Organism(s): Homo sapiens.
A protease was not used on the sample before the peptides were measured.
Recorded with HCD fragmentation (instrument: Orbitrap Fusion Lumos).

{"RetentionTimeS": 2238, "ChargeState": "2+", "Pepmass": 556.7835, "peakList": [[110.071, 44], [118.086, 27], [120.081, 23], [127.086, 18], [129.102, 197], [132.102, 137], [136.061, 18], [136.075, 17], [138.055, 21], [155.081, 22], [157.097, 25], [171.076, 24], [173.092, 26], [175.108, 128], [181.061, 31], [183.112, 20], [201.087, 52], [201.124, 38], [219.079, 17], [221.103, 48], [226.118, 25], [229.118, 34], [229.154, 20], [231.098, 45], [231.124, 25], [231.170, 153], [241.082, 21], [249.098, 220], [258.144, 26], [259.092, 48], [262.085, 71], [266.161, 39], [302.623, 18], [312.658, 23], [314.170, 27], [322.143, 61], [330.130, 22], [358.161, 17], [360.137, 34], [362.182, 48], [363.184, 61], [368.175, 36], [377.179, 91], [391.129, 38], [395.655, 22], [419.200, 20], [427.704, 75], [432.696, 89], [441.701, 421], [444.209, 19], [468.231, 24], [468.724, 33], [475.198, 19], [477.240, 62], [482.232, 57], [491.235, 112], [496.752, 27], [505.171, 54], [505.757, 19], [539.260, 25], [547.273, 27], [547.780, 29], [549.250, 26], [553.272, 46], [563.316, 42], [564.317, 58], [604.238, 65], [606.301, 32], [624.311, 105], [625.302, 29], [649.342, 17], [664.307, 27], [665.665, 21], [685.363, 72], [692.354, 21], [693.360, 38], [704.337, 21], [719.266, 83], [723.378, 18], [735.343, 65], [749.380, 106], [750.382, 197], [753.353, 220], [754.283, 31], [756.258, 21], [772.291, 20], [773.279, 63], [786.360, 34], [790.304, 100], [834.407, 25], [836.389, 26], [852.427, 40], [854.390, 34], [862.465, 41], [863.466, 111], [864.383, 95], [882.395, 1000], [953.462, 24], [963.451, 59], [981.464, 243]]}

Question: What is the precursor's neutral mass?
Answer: That works out to 1111.552 Da: (m/z − 1.00728) × 2.

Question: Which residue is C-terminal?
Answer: The residue is leucine or isoleucine (L/I).

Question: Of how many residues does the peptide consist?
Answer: Residue count: 10.

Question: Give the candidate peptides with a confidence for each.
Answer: KHTDAAEEVL (confidence 0.99)

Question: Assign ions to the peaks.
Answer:
m/z 110.071: Imm-H
m/z 132.102: y1
m/z 173.092: AE-CO internal
m/z 201.087: AE internal
m/z 201.124: EV-CO internal
m/z 229.118: EV internal
m/z 231.098: EE-CO internal
m/z 231.170: y2
m/z 241.082: EE-H2O internal
m/z 259.092: EE internal
m/z 266.161: b2
m/z 312.658: b6²⁺
m/z 330.130: AEE internal
m/z 358.161: EEV internal
m/z 368.175: b7-H2O²⁺
m/z 377.179: b7²⁺
m/z 432.696: b8-H2O²⁺
m/z 441.701: b8²⁺
m/z 482.232: b4
m/z 491.235: b9²⁺
m/z 547.780: precursor-H2O²⁺
m/z 553.272: b5
m/z 606.301: b6-H2O
m/z 624.311: b6
m/z 735.343: b7-H2O
m/z 753.353: b7
m/z 864.383: b8-H2O
m/z 882.395: b8
m/z 953.462: a9
m/z 963.451: b9-H2O
m/z 981.464: b9

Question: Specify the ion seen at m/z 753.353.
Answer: At m/z 753.353: b7, corresponding to the first 7 residues (KHTDAAE), charge 1+.

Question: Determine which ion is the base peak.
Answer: m/z: 882.395 | Ion: b8 | Description: the first 8 residues (KHTDAAEE), charge 1+

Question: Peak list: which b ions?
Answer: b2, b4, b5, b6, b7, b8 and b9.